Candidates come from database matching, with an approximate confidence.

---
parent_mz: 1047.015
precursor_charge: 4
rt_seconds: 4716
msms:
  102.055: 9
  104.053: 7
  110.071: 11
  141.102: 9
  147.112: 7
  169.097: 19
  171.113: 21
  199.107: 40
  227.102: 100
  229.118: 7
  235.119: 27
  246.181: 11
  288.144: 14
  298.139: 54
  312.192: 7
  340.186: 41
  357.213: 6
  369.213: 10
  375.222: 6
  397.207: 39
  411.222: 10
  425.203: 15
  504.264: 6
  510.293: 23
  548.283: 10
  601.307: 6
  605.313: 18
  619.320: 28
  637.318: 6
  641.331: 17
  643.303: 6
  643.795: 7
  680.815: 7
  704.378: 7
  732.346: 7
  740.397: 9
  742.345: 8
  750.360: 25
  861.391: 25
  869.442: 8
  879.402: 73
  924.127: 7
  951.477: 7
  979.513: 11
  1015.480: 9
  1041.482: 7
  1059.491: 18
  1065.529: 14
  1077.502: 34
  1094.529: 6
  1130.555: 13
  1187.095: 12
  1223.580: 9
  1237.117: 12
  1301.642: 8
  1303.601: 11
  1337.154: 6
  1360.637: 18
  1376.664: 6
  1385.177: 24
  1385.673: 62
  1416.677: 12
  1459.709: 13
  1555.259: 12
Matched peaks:
y1 147.11
y2 246.18
y3 375.22
y4 504.26
y5 605.31
y6 704.38
y8 979.51
y9 1094.53
y10 1223.58
y11 1360.64
y11++ 680.82
y12 1459.71
y17++ 1015.48
y19++ 1130.56
y20++ 1187.10
y24++ 1385.18
b2 235.12
b5 548.28
b6 619.32
b7 750.36
b8 879.40
b10 1077.50
b12 1303.60
b13 1416.68
y3-H2O 357.21
y24-NH3++ 1376.66
b3-H2O 288.14
b6-H2O 601.31
b7-H2O 732.35
b8-H2O 861.39
b10-H2O 1059.49
b12-H2O++ 643.30
internal PA-CO 141.10
internal PA 169.10
internal PT-CO 171.11
internal PT 199.11
internal EP 227.10
internal EV 229.12
internal PAE 298.14
internal PEL 340.19
internal PAEV 397.21
internal PAEL 411.22
internal EPTP 425.20
internal PAEVL 510.29
internal PELPAE 637.32
internal PAEVLM 641.33
E immonium 102.06
M immonium 104.05
H immonium 110.07
y24++ isotope 1385.67
Proposed sequence: HPAELAMEPTPELPAEVLMVEVENVVHEDFQVTEEVK
Certainty: near certain
Formula: C185H290N44O62S2
Theoretical neutral mass: 4184.0334 Da
Explained intensity: 89%
Species: Homo sapiens
Neutral mass: 4184.031 Da

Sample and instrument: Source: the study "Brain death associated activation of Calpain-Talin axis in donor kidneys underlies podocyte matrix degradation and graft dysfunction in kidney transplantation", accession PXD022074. In terms of species, the sample is from Homo sapiens. Experimental condition: run type: fraction series; material: kidney cortex biopsy, pooled; fraction: gel slice 07. The proteins had been digested by trypsin. Mass spectrometer used: Q Exactive HF.